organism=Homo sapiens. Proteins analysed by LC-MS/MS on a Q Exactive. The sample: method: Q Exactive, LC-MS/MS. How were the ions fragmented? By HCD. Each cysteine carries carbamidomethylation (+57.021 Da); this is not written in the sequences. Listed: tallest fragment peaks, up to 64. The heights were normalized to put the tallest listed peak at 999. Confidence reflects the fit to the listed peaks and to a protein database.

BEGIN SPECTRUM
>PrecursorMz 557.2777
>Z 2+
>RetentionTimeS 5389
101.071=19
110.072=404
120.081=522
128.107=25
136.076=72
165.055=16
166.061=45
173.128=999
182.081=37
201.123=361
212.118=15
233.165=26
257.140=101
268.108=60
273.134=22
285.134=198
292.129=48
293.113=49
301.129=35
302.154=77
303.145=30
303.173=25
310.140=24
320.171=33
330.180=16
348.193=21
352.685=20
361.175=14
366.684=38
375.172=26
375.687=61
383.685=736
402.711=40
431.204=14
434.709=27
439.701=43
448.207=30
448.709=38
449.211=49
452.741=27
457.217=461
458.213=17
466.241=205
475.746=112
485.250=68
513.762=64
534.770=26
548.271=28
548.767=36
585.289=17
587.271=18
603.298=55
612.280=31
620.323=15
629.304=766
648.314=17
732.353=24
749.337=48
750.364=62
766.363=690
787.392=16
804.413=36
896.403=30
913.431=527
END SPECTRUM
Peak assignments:
182.081	y1 +Y
310.140	y2 +Q
466.241	y3 +R
629.304	y4 +Y
766.363	y5 +H
383.685	y5^2+
913.431	y6 +F
457.217	y6^2+
513.762	y7^2+ +L
201.123	b2 +SL
348.193	b3 +F
485.250	b4 +H
648.314	b5 +Y
804.413	b6 +R
402.711	b6^2+
292.129	y2-H2O
293.113	y2-NH3
449.211	y3-NH3
612.280	y4-NH3
749.337	y5-NH3
375.172	y5-NH3^2+
896.403	y6-NH3
448.709	y6-NH3^2+
330.180	b3-H2O
787.392	b6-NH3
173.128	a2
620.323	a5
548.271	precursor-H2O^2+
548.767	precursor-NH3^2+
257.140	internal FH-CO
273.134	internal HY-CO
285.134	internal FH
301.129	internal HY
320.171	internal YR
585.289	internal HYRQ
101.071	immonium Q
110.072	immonium H
120.081	immonium F
136.076	immonium Y
Match: SLFHYRQY
Reliability: near certain, 99%
Modified residues: none | Theoretical neutral mass: 1112.5403 Da | Intensity explained: 88% | Cleavages seen: 7 of 7